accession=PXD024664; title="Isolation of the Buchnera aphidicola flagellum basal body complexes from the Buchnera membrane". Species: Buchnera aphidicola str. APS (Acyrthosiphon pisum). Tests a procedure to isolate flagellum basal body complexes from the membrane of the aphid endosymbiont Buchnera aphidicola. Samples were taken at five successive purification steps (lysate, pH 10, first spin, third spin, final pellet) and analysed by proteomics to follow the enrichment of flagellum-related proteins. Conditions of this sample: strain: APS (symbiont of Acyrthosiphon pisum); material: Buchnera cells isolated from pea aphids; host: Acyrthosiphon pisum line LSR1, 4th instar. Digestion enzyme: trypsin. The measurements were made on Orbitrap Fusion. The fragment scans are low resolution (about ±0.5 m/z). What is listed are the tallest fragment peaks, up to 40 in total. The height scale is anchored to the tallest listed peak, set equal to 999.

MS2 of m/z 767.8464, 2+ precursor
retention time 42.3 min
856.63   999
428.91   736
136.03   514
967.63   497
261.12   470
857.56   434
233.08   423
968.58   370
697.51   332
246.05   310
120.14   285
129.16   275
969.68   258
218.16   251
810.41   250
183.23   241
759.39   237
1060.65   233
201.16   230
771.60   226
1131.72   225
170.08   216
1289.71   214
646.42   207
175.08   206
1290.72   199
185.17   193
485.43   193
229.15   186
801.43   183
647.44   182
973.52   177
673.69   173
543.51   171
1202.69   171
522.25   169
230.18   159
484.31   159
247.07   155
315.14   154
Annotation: 175.08 (y1); 697.51 (y5); 810.41 (y6); 973.52 (y7); 1060.65 (y8); 1131.72 (y9); 1202.69 (y10); 1289.71 (y11); 246.05 (b2); 229.15 (b2-NH3); 315.14 (b3-H2O); 218.16 (a2); 136.03 (immonium Y); 1290.72 (y11 isotope)
Leading candidate: NMSAASYLPYMMR
Confidence: 0.99
Precursor error: +0.3 ppm
Explained intensity: 30%
Bond coverage: 8 of 12
Source protein: 3-dehydroquinate synthase (aroB, P57604)
Measured neutral mass: 1533.678 Da
Order not fixed by the main ion series: N1-M2, P9-M12